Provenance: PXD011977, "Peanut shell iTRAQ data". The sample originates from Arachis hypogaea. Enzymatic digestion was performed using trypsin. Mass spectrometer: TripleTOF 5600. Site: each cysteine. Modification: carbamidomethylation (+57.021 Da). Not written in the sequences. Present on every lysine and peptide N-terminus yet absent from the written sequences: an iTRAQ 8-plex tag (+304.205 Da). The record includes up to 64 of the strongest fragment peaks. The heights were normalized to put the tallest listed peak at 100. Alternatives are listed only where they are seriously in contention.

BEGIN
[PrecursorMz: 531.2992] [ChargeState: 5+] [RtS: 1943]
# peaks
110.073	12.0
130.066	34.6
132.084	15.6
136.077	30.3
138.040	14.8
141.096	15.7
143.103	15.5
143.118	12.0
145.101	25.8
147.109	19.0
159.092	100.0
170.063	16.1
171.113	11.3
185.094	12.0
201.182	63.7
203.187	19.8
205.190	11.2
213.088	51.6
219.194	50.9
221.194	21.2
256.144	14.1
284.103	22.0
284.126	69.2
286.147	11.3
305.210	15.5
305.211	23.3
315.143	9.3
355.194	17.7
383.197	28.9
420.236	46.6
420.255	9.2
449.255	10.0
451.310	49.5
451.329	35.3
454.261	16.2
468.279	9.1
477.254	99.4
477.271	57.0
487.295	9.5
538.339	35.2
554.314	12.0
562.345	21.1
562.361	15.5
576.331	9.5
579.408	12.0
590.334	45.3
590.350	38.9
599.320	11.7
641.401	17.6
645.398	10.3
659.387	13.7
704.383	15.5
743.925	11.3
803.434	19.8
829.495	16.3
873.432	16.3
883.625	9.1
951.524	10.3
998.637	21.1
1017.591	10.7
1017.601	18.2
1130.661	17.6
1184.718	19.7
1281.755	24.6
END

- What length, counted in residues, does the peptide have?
  Number of residues: 15.

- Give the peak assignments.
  [(159.09, "imm W"), (477.25, "b2"), (451.31, "y1"), (420.24, "b1"), (590.35, "b3"), (1281.76, "y5"), (562.35, "a3"), (998.64, "y3"), (1184.72, "y4"), (641.40, "y5^2"), (305.21, "intact tag"), (449.26, "a2"), (883.63, "y2")]

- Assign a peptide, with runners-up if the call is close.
  DGLPDAVVWNPWDKK (prob. 0.99)

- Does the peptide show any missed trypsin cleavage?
  The number of missed sites is 1: after K14.

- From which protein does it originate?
  glucose-6-phosphate 1-epimerase (Ahy_B04g070652, A0A444ZI52), residues 275 to 289 (not unique: other genes encoding it, 3).

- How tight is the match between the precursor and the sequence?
  theoretical_mz=531.3041; error=-9.2 ppm.

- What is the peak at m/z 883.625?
  m/z 883.625 = y2; the last 2 residues (KK), charge 1+.